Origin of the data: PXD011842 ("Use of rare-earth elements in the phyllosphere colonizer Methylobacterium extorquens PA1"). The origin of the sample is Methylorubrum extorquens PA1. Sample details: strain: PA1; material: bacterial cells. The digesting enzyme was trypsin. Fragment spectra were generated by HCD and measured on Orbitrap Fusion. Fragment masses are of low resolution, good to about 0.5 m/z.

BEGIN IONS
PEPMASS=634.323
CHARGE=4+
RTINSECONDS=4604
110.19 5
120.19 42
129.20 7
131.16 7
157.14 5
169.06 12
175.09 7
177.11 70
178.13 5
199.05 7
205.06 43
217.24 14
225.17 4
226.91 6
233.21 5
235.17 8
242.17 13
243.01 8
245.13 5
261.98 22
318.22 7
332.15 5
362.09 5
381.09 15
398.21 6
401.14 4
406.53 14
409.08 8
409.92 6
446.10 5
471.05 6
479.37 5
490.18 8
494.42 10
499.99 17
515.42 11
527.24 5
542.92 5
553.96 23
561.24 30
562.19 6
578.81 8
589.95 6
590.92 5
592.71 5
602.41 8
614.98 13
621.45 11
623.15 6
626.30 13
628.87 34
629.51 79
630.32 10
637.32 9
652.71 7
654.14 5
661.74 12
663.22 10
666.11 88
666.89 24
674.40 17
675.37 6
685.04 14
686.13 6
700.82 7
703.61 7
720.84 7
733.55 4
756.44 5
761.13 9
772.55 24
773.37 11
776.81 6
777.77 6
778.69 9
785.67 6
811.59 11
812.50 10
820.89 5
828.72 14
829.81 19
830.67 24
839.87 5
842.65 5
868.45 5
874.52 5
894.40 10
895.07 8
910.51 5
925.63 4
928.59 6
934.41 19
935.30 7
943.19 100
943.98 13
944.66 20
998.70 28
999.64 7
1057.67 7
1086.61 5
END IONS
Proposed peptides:
  GFGFIQPEDGSKDVFVHISAVER | 0.99
Elemental formula: C115H172N30O35; Share of listed intensity explained: 38%; Bonds covered: 13 of 22; Species: Methylorubrum extorquens; Observed mass: 2533.263 Da; Stretches of unproven order: G1-F2, I5-Q6, G10-D13, V14-F15, S19-E22
Labelled peaks: 943.19 (y17++); 177.11 (a2); 205.06 (b2); 120.19 (immonium F); 628.87 (y17+++); 561.24 (y5); 772.55 (y14++); 553.96 (y15+++); 261.98 (b3); 829.81 (y15++); 674.40 (y6); 406.53 (y7++); 515.42 (y14+++); 811.59 (y7); 894.40 (y16++); 578.81 (y10++); 409.08 (b4); 175.09 (y1); 675.37 (y6 M+1); 562.19 (y5 M+1); 910.51 (y8)